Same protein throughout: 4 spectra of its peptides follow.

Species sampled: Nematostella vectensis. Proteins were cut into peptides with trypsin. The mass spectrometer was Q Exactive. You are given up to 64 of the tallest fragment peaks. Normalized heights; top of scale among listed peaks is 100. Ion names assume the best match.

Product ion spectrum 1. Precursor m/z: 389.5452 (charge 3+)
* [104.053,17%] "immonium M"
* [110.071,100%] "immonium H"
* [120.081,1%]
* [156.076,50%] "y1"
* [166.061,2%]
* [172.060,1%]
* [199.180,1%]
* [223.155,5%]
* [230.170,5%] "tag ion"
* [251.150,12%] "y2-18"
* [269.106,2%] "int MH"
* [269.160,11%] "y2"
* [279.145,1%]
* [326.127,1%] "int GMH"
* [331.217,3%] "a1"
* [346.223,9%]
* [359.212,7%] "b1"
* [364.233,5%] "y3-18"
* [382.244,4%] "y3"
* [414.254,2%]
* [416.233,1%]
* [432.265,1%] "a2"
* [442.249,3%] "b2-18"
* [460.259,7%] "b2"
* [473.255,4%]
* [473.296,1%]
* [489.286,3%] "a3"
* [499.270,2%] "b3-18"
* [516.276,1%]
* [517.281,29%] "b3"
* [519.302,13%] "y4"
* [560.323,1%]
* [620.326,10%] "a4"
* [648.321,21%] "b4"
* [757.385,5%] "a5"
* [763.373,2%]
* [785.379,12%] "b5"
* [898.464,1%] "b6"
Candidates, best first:
1) (tmt)-ETGMHLIH (prob. 99%)

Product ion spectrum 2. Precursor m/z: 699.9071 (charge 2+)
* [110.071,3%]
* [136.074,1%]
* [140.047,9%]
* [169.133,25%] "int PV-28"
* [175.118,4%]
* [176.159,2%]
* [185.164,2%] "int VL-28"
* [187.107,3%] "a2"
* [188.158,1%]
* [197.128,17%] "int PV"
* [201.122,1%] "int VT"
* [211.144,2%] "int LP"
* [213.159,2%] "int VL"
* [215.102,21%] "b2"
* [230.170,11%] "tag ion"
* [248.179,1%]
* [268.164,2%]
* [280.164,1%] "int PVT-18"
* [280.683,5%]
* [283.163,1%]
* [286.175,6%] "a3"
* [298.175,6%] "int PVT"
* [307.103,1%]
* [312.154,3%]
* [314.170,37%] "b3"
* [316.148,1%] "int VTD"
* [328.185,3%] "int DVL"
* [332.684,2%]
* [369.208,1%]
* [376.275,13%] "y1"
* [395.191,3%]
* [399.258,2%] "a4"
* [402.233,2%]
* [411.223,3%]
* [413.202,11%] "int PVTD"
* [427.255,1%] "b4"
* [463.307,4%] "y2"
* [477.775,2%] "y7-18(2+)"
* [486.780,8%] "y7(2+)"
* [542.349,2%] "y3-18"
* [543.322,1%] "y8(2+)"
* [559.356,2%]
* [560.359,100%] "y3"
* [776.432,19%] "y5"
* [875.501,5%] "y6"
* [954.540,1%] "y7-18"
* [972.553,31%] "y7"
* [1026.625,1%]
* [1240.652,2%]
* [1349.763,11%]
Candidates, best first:
1) VDVLPVTDPSK(tmt) (prob. 99%)

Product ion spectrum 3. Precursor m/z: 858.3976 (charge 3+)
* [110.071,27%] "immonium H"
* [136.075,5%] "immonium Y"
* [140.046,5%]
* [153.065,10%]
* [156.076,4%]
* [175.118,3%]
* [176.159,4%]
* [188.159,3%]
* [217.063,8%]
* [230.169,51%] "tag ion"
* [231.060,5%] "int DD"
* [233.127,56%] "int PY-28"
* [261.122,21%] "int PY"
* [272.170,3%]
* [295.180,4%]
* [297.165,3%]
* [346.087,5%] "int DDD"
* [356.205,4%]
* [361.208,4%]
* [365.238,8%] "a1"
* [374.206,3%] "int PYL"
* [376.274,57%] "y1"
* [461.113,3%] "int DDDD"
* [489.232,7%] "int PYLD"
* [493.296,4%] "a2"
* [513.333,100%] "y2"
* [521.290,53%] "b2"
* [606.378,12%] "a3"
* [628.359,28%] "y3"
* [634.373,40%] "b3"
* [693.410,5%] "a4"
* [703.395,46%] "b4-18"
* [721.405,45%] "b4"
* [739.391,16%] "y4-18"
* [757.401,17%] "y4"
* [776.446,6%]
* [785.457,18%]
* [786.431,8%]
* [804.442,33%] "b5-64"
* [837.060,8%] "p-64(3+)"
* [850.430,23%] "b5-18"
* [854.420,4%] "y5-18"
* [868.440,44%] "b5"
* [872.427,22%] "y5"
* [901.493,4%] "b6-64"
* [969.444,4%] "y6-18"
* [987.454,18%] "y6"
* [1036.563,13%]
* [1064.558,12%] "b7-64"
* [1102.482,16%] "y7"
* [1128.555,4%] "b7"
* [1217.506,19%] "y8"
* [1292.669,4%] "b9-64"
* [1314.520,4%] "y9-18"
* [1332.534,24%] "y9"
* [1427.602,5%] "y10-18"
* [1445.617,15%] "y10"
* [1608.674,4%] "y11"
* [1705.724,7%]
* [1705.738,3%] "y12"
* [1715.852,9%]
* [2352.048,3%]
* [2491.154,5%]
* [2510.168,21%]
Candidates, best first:
1) (tmt)-YQISM(ox)PYLDDDDDEN(deam)HK(tmt) (prob. 99%)

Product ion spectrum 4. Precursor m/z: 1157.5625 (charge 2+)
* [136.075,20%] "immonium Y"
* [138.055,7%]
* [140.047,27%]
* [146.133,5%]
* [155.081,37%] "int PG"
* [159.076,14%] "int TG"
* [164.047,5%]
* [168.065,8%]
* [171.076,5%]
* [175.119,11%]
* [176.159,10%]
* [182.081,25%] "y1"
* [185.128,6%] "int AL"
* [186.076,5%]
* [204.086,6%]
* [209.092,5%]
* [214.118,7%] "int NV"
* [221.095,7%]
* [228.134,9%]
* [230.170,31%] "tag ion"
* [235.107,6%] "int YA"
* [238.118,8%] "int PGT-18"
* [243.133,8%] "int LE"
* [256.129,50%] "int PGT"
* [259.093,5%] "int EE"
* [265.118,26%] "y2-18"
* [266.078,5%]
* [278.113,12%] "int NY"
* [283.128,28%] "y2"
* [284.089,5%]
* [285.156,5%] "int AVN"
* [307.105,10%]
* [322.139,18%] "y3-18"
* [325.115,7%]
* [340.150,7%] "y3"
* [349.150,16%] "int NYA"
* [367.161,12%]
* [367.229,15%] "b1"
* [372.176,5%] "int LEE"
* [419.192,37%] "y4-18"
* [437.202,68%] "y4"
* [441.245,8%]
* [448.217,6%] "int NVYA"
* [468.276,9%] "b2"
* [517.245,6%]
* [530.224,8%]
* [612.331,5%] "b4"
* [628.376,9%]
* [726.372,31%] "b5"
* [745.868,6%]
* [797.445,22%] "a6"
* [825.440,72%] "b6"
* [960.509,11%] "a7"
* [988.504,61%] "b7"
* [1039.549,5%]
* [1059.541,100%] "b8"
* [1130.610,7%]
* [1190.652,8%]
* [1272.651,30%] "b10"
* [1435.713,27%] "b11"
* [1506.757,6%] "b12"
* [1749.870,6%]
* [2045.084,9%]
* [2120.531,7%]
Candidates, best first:
1) (tmt)-HTGSNVYAVNYALEEPGTY (prob. 99%)

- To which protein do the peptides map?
  Calponin-homology (CH) domain-containing protein (NEMVEDRAFT_v1g239614, A7RNL3).